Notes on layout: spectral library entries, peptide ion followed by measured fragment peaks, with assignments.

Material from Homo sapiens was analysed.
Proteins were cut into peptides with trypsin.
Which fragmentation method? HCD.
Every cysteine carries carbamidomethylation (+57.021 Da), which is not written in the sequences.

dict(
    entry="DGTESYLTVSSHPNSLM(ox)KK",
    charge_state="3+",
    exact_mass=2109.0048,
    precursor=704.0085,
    peaks=[(129.103, 12, "y1-H2O+"), (173.056, 18, "b2+"), (210.087, 12), (228.098, 33), (231.097, 12, "TE internal"), (238.083, 11), (246.108, 15, "a3+"), (256.093, 39, "b3-H2O+"), (274.104, 30, "b3+"), (357.140, 10), (385.135, 36, "b4-H2O+"), (472.172, 20, "b5-H2O+"), (534.233, 19), (572.792, 30, "y10++"), (605.269, 32), (617.219, 10), (622.325, 20, "y11++"), (635.229, 10, "b6-H2O+"), (640.656, 25), (640.848, 16, "y12-CH4SO++"), (641.329, 15), (672.852, 73, "y12++"), (676.342, 70), (691.999, 14), (697.392, 16, "y13-CH4SO++"), (698.342, 13, "parent-NH3+++"), (705.836, 70), (729.393, 91, "y13++"), (769.458, 13, "y7-CH4SO+"), (778.926, 20, "y14-CH4SO++"), (810.925, 54, "y14++"), (822.442, 33, "y15-CH4SO++"), (833.456, 53, "y7+"), (845.431, 10, "y15-H2O++"), (854.439, 100, "y15++"), (886.961, 18, "y16-CH4SO++"), (910.462, 17), (918.963, 61, "y16++"), (970.512, 14, "y8+"), (1144.583, 22, "y10+")]
)
Confidence: 99%

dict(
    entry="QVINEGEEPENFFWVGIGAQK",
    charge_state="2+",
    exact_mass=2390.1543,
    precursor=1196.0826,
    peaks=[(110.072, 9), (120.081, 26, "imm. F"), (147.113, 13, "y1+"), (200.140, 32, "a2+"), (228.134, 71, "b2+"), (244.094, 17, "NE internal"), (258.145, 10, "y2-NH3+"), (323.209, 9, "b3-H2O+"), (341.221, 24, "b3+"), (357.176, 9, "INE internal"), (403.231, 56, "y4+"), (450.270, 11), (559.199, 10), (567.278, 27, "b5-NH3+"), (573.337, 100, "y6+"), (584.308, 10, "b5+"), (672.401, 46, "y7+"), (677.402, 9), (770.368, 10, "b7+"), (776.460, 22), (858.489, 44, "y8+"), (872.445, 31), (872.789, 43), (873.121, 35), (920.443, 29), (969.972, 8), (1005.533, 22, "y9+"), (1027.482, 9), (1053.043, 21), (1070.731, 12), (1070.931, 11), (1088.491, 9), (1187.073, 21, "parent-H2O++"), (1187.568, 40, "parent-NH3++"), (1266.655, 11, "y11+"), (1308.163, 12), (1308.660, 23), (1492.760, 65, "y13+"), (1493.748, 72), (1807.853, 10, "y16+")]
)
Confidence: 99%